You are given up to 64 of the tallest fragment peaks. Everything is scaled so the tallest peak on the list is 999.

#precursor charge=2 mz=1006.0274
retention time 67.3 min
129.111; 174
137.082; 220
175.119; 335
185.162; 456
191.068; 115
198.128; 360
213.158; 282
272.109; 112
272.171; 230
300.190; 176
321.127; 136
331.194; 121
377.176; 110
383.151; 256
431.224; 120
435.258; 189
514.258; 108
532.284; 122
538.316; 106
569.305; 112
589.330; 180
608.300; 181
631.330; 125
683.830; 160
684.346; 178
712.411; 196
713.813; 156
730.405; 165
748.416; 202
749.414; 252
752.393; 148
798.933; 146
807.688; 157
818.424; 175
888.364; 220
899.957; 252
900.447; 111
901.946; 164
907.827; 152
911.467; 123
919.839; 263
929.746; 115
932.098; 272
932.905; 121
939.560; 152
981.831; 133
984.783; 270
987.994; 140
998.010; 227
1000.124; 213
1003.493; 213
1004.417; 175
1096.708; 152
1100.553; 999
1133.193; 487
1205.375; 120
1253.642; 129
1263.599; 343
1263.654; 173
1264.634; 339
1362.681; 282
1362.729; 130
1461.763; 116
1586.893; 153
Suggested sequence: VLYSSVVYPHNYGFIPR
Chance of being right: 99%
Formula: C97H139N23O24
Calculated mass: 2010.0363 Da
Error: +1.9 ppm
Explained intensity: 36%
Cleavages seen: 10 of 16
Neutral mass: 2010.040 Da
Order taken from the database: V1-L2, H10-N11, Y12-I15
Fragment matches:
175.119 y1
272.171 y2
752.393 y6
1003.493 y8
1100.553 y9
1263.599 y10
1362.681 y11
1461.763 y12
818.424 y14++
899.957 y15++
213.158 b2
748.416 b7
911.467 b8
532.284 b5-H2O
631.330 b6-H2O
730.405 b7-H2O
185.162 a2
129.111 immonium R

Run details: In terms of species, the sample is from Morus alba. Protein digestion was performed with trypsin. Acquisition details: instrument 6550 iFunnel Q-TOF LC/MS, fragmentation CID.